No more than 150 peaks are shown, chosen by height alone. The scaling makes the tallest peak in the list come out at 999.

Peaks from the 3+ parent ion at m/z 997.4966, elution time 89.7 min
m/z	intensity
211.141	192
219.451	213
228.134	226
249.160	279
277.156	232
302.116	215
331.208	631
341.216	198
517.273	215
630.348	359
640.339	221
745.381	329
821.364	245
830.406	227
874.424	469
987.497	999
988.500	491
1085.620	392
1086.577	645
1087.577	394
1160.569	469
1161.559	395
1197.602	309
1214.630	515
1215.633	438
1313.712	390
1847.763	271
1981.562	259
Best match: KGVSITDAC(cam)IDWETTVQVLEDLADGVR (prob. 90%)
Elemental formula: C128H208N34O46S
Error: -0.8 ppm
Explained intensity: 69%
Bonds covered: 10 of 26
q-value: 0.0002
From protein: Phospho-2-dehydro-3-deoxyheptonate aldolase (ASPBRDRAFT_137439, A0A1L9U532)
Peak assignments: 331.208 y3 +GVR | 517.273 y5 +AD | 630.348 y6 +L | 745.381 y7 +D | 874.424 y8 +E | 987.497 y9 +L | 1086.577 y10 +V | 1214.630 y11 +Q | 1313.712 y12 +V | 1160.569 b11 | 1197.602 y11-NH3 | 228.134 internal-VQ | 341.216 internal-QVL | 988.500 y9 M+1 | 1087.577 y10 M+1 | 1215.633 y11 M+1

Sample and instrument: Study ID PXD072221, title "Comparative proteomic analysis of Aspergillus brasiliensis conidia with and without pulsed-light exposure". Species of origin: Aspergillus brasiliensis CBS 101740. Sample details: strain: CBS 101740; material: conidia; treatment: untreated control; dose: 0 J/cm2. Digestion enzyme: trypsin. Acquisition was done on Q Exactive HF.